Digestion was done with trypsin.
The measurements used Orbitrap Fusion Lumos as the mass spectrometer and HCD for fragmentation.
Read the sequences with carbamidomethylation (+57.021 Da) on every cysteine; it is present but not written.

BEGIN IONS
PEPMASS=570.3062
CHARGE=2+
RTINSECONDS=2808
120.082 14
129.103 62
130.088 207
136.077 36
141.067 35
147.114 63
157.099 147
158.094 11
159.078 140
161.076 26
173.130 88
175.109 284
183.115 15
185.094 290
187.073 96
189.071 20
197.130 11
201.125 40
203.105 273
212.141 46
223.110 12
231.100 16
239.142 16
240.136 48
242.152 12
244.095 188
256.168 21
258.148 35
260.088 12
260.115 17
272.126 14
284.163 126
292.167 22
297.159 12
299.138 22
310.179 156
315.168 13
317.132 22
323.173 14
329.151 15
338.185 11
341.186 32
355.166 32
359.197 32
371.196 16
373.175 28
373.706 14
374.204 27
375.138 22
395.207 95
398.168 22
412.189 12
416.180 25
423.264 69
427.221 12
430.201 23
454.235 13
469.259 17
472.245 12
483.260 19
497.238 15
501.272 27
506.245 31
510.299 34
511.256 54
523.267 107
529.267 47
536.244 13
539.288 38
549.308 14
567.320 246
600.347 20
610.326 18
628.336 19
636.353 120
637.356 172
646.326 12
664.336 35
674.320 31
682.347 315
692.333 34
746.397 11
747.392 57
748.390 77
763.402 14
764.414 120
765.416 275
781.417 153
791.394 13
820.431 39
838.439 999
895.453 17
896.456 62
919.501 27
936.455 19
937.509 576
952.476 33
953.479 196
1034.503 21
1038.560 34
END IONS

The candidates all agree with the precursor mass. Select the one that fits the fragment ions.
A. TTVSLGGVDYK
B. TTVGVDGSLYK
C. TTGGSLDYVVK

B - TTVGVDGSLYK. Counting the matched b and y ions gives 7 for A, 14 for B and 5 for C.

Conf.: 99%
Explained peaks:
m/z 129.103: y1-H2O
m/z 130.088: y1-NH3
m/z 136.077: immonium Y
m/z 147.114: y1
m/z 157.099: internal VG
m/z 173.130: internal TV-CO
m/z 175.109: a2
m/z 183.115: internal TV-H2O
m/z 185.094: b2-H2O
m/z 201.125: internal TV
m/z 203.105: b2
m/z 240.136: internal TVG-H2O
m/z 256.168: internal VGV
m/z 258.148: internal TVG
m/z 272.126: internal GVD
m/z 284.163: y5 2+
m/z 292.167: y2-H2O
m/z 310.179: y2
m/z 329.151: internal GVDG
m/z 341.186: b4-H2O
m/z 359.197: b4
m/z 371.196: internal VGVD
m/z 373.175: internal DGSL
m/z 423.264: y3
m/z 469.259: y9 2+
m/z 510.299: y4
m/z 549.308: y5-H2O
m/z 567.320: y5
m/z 664.336: y6-H2O
m/z 682.347: y6
m/z 763.402: y7-H2O
m/z 781.417: y7
m/z 820.431: y8-H2O
m/z 838.439: y8
m/z 919.501: y9-H2O
m/z 937.509: y9
m/z 1038.560: y10
Probable second peptide in the scan: DAGMQLQGYR/2 at m/z 569.77, with b2 187.073, b3 244.095, y2 338.185, b4 375.138, y3 395.207, y4 523.267, y5 636.353, y6 764.414, y7 895.453, y8 952.476